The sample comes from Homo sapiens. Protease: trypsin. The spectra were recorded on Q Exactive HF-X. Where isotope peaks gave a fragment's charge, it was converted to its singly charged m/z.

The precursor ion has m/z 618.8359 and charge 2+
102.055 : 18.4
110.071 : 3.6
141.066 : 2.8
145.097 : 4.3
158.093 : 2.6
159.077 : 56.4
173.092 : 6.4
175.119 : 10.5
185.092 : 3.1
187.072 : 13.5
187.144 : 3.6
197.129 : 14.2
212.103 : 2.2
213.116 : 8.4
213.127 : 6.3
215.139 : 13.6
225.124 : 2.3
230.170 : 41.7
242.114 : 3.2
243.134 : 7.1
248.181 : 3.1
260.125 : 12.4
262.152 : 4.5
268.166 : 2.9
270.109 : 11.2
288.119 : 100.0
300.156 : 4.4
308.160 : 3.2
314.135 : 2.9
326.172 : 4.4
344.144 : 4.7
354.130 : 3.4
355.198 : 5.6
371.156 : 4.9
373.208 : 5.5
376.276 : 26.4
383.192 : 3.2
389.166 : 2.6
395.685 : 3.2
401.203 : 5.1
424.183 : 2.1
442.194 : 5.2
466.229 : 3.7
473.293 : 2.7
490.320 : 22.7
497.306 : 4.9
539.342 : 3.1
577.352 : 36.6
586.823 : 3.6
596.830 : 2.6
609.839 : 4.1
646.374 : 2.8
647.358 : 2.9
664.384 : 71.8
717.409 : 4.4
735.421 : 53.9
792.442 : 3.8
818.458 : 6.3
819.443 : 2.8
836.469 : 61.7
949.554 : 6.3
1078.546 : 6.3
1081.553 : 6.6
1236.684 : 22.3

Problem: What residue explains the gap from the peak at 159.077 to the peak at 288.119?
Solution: A gap of 129.042 fits glutamate (E), residue mass 129.043.

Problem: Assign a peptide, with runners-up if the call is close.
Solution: TGEITASSNK[+229.1629], probability 99%

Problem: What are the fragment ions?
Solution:
mz,ion
288.12,b_3
664.38,y_4
836.47,y_6
159.08,b_2
735.42,y_5
230.17,whole tag
577.35,y_3
376.28,y_1
490.32,y_2
102.06,immonium E
197.13,int(IT-H2O)
215.14,int(IT)
187.07,int(GE)
260.13,a_3
270.11,b_3-H2O
243.13,int(EI)
173.09,int(TA)
949.55,y_7
818.46,y_6-H2O
373.21,a_4
401.20,b_4
717.41,y_5-H2O
300.16,int(GEI)
145.10,int(TA-CO)
187.14,int(IT-CO)
383.19,b_4-H2O
647.36,y_4-NH3
819.44,y_6-NH3
646.37,y_4-H2O
141.07,b_2-H2O
473.29,y_2-NH3
225.12,int(EI-H2O)

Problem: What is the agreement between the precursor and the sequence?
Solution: From the calculated m/z, 618.8353, an error of +1.0 ppm follows.